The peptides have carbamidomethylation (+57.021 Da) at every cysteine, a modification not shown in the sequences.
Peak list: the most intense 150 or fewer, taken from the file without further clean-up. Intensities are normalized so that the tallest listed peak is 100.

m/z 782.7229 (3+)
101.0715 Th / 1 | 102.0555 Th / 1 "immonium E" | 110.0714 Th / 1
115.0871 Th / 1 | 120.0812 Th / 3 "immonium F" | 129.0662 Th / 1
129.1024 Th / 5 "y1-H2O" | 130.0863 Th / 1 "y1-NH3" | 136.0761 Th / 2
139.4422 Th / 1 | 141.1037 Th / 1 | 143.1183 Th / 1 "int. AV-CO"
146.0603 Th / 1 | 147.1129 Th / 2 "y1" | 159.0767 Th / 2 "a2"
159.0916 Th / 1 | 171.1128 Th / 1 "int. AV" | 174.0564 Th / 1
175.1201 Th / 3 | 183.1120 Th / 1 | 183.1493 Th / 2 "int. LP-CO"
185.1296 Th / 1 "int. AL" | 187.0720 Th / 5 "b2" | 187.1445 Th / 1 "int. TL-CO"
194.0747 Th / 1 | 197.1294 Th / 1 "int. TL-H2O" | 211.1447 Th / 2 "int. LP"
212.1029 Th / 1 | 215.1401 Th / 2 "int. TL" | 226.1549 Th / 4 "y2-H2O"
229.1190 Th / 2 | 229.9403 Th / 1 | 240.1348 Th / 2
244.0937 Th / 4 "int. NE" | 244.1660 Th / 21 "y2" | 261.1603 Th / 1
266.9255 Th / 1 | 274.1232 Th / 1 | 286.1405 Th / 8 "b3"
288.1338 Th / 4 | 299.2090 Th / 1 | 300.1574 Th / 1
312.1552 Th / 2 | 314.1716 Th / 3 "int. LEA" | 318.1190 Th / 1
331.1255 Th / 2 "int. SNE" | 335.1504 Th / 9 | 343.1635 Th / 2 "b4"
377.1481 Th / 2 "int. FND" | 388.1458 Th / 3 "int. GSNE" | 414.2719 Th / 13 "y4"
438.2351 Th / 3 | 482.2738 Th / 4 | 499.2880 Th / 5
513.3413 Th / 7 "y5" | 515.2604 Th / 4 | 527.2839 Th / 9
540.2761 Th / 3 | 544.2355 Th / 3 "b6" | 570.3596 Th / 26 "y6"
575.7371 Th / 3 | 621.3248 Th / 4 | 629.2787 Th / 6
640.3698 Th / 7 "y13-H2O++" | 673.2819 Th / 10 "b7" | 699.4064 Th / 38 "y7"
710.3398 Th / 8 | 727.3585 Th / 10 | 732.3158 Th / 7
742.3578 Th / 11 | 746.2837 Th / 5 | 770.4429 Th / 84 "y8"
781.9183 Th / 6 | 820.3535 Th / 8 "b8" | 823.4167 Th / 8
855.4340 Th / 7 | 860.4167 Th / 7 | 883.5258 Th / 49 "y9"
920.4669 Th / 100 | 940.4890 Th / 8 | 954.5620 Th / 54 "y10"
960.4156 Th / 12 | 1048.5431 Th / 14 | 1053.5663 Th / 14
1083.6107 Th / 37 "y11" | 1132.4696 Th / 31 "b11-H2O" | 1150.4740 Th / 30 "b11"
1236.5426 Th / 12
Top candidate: DAVGSNEFNDTLEALAEGVGLPK, probability 99%
Elemental formula: C101H160N26O38; Calculated mass: 2345.1387 Da; Error: +3.5 ppm; Cleavages seen: 17 of 22; Neutral mass: 2345.147 Da; Order not fixed by the main ion series: D1-A2, S5-N6, N9-T11, G20-L21

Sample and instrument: Organisms in this study: Homo sapiens and Toxoplasma gondii RH. Sample conditions: strain: RH AP2XII-1 mAID / AP2XI-2 mAID; material: infected human foreskin fibroblast cells; genotype: AP2XII-1 and AP2XI-2 conditional double knockdown (auxin-inducible degron); treatment: indole-3-acetic acid (AP2 depletion); time: 48 h; medium: DMEM with 10% fetal bovine serum. Protein digestion was performed with trypsin. The instrument was Q Exactive HF.